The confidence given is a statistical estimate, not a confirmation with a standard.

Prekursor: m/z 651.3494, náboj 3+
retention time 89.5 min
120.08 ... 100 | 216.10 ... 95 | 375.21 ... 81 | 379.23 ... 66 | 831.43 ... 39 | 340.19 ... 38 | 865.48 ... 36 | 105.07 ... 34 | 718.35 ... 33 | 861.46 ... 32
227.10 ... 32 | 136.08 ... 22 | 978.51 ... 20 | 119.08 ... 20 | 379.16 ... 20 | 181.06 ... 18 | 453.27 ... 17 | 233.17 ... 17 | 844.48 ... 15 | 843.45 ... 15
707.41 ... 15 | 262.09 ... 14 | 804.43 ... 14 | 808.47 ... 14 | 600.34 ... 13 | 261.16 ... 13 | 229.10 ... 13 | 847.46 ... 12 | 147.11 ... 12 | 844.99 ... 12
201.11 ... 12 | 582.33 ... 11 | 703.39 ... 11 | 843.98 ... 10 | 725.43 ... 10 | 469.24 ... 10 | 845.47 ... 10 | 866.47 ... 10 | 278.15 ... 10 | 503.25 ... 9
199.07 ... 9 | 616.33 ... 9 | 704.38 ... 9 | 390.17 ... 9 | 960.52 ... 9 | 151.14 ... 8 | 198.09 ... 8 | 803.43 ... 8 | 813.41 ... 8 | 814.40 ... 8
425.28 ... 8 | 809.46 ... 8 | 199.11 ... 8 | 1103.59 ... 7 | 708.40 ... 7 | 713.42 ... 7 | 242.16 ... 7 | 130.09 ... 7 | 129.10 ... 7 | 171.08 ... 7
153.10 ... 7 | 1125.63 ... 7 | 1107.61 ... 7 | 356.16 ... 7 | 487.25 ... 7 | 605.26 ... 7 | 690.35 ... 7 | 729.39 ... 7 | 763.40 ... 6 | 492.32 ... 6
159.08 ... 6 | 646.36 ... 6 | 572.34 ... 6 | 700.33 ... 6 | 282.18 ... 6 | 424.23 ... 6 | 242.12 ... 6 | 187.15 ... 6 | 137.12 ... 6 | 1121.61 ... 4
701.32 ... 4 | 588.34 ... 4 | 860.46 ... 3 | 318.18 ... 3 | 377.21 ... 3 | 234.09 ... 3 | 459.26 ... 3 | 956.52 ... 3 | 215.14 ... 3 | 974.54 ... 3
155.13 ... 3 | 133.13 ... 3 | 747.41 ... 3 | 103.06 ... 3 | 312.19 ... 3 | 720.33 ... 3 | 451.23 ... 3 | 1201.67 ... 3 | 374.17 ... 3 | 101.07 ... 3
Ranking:
1) SQYPEIIFLGTGSAIPMK: very strong
PTMs: none
Theoretical neutral mass: 1951.0125 Da
Precursor error: +7.1 ppm
Explained intensity: 59%
Backbone bonds with an ion: 13 of 17
Source protein: Zinc phosphodiesterase ELAC protein 2 (ELAC2, Q9BQ52)
Species: Homo sapiens
Neutral mass: 1951.026 Da
Order taken from the database: S1-Q2, P4-E5, S13-I15
Identified fragments: Imm-F at 120.08; b2 at 216.10; y3 at 375.21; b7 at 831.43; int. PEI at 340.19; b6 at 718.35; y9 at 861.46; int. PE at 227.10; Imm-Y at 136.08; b3 at 379.16; int. PEII at 453.27; int. IF-CO at 233.17; y9-H2O at 843.45; y8 at 804.43; int. PEIIF at 600.34; int. IF at 261.16; int. PM at 229.10; y1 at 147.11; int. PM-CO at 201.11; y7 at 703.39; y2 at 278.15; int. YPEI at 503.25; b2-NH3 at 199.07; int. YPE at 390.17; b2-H2O at 198.09; a7 at 803.43; b7-H2O at 813.41; b7-NH3 at 814.40; int. PE-CO at 199.11; y11-H2O at 1103.59; y1-NH3 at 130.09; y1-H2O at 129.10; b5 at 605.26; a6 at 690.35; int. GT at 159.08; y6 at 646.36; b6-H2O at 700.33; int. AIP at 282.18; y11 at 1121.61; b6-NH3 at 701.32; y16-NH3^2 at 860.46; int. FLG at 318.18; y10 at 974.54; Imm-Q at 101.07

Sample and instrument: The specimen is from Homo sapiens. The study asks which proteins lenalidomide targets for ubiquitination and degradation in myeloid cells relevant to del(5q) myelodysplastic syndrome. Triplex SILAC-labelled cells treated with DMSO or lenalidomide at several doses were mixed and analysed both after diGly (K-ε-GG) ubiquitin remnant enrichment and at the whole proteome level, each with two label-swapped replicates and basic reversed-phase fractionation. Recorded for this sample: extract: whole proteome; method: triplex SILAC (light/medium/heavy), basic reversed-phase fractionation, Q Exactive; silac mix: light DMSO, medium lenalidomide 1 uM, heavy lenalidomide 10 uM; fraction: 22. Digested with trypsin. Peptides were fragmented with HCD.